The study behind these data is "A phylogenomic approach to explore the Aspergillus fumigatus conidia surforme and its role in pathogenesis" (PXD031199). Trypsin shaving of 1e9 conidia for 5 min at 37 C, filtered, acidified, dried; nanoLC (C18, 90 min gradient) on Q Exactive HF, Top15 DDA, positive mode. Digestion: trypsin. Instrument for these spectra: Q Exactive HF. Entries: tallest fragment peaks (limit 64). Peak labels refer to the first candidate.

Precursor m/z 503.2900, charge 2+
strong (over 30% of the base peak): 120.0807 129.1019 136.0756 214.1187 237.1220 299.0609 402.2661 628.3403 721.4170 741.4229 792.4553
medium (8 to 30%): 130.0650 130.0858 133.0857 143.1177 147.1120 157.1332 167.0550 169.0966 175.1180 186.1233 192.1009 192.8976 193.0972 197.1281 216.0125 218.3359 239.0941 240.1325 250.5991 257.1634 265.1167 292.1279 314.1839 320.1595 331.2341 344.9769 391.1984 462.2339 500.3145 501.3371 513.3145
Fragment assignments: y1 +K 147.11 | y3 +AI 331.23 | y4 +A 402.27 | y5 +V 501.34 | y7 +GY 721.42 | y8 +A 792.46 | b3 +GGV 214.12 | y1-H2O 129.10 | y1-NH3 130.09 | a3 186.12 | internal-AGY 292.13 | internal-GYV 320.16 | internal-VAGY 391.20 | imm. Y 136.08
Best hit: GGVAGYVAAIK
Confidence: 99%
Next best: -
Molecular formula: C46H76N12O13 | Calculated mass: 1004.5655 Da | Precursor mass error: -0.0 ppm | Explained intensity: 41% | Neutral mass: 1004.565 Da | Order taken from the database: G1-V3, G5-Y6, A9-I10